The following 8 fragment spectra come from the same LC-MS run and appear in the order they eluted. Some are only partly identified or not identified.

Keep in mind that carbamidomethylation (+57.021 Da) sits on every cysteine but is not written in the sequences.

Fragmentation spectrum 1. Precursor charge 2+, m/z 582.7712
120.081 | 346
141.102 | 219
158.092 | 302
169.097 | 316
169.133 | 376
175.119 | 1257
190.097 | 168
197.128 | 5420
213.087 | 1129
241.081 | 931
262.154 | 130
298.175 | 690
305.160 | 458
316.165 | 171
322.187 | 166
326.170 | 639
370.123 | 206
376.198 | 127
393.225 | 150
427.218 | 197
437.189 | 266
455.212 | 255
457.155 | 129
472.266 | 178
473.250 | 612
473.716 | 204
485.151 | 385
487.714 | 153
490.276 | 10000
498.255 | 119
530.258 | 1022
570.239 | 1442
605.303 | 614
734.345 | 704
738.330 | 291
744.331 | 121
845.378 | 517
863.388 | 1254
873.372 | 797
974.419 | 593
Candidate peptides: no confident match

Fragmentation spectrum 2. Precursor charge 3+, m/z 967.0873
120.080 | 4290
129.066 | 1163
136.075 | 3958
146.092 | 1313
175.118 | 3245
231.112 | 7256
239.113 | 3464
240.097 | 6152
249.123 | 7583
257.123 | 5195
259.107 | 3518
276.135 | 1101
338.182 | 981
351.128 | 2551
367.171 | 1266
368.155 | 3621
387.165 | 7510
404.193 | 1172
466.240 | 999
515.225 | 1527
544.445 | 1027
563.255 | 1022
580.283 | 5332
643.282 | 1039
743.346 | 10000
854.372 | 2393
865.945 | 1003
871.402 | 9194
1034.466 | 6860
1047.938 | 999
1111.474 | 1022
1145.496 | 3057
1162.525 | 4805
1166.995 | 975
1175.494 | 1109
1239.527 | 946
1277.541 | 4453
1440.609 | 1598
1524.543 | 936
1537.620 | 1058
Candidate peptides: not identified

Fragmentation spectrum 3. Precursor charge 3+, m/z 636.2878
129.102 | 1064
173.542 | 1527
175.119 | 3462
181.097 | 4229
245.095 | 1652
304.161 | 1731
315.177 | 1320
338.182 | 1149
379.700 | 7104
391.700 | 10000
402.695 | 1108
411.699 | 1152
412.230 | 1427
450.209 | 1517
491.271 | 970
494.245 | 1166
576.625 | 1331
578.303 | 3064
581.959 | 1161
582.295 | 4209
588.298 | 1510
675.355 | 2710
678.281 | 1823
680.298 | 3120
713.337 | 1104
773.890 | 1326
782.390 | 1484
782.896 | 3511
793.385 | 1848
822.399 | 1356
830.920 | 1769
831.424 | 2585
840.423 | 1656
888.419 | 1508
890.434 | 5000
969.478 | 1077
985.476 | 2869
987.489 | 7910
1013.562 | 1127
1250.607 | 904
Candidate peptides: no peptide assigned

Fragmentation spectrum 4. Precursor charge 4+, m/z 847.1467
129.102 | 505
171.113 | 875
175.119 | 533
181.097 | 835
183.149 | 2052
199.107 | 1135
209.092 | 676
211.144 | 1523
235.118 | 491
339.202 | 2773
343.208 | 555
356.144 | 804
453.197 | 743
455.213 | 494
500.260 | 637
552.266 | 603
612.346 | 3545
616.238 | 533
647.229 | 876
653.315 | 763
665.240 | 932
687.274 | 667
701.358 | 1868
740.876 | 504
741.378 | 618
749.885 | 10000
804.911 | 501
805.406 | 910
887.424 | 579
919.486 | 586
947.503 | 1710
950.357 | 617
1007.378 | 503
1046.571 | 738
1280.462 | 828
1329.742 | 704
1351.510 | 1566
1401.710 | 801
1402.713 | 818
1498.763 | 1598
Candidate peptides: no peptide assigned

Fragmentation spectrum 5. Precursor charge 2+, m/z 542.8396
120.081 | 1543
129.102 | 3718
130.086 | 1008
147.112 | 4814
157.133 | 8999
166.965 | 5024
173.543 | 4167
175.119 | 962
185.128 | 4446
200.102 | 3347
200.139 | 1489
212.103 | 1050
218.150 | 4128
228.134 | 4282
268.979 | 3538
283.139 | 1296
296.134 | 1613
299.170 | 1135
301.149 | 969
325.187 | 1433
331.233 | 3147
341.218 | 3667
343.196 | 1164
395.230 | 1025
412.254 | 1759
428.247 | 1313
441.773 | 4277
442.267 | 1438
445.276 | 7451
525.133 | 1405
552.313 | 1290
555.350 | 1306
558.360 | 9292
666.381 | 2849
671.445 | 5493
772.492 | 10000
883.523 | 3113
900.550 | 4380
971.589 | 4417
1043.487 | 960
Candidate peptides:
- LAQTIARRR: highly likely
Ions assigned: 772.492 (y6), 558.360 (y4), 157.133 (a2), 671.445 (y5), 185.128 (b2), 971.589 (y8), 900.550 (y7), 441.773 (y7-18(2+)), 200.102 (int(AQ)), 883.523 (y7-17), 442.267 (y7-17(2+)), 325.187 (int(QTI-18)), 283.139 (int(AQT-18)), 343.196 (int(QTI)), 301.149 (int(AQT)), 175.119 (y1)

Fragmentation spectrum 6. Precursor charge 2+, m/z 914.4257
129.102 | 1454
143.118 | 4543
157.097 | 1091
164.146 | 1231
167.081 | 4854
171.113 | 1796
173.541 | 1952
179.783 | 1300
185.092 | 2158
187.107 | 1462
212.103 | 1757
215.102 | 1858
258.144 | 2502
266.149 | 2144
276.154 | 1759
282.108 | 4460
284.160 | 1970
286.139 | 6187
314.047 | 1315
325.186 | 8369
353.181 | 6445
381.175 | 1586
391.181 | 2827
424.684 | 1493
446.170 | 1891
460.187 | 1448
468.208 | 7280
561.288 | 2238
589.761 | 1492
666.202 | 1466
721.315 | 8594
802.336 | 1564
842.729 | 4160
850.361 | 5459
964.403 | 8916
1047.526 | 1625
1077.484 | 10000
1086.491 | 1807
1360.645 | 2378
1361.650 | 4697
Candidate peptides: unassigned

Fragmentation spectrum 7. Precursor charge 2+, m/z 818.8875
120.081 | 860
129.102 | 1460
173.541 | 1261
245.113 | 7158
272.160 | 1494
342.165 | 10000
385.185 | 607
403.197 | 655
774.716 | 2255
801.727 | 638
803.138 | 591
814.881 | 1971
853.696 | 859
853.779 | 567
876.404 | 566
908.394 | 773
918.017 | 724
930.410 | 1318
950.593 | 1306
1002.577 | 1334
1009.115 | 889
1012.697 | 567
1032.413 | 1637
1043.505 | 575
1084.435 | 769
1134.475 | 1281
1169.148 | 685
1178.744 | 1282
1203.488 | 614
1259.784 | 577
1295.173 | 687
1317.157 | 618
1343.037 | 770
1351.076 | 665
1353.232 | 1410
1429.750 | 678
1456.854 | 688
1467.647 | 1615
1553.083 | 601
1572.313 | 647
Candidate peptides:
- TGLFPASFVQSCPPE: about even
Ions assigned: 342.165 (y3), 245.113 (y2), 272.160 (b3), 120.081 (Imm-F), 403.197 (int(FPAS))

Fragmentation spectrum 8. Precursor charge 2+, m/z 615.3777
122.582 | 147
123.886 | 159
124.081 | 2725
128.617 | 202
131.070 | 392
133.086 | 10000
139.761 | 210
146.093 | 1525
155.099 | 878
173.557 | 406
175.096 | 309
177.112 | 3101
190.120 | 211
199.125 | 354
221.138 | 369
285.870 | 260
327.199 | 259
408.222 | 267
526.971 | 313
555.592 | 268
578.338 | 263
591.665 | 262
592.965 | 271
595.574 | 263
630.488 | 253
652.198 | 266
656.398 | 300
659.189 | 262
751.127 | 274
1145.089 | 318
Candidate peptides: unknown

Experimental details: The digesting enzyme was trypsin. What were the spectra measured on? Orbitrap Fusion.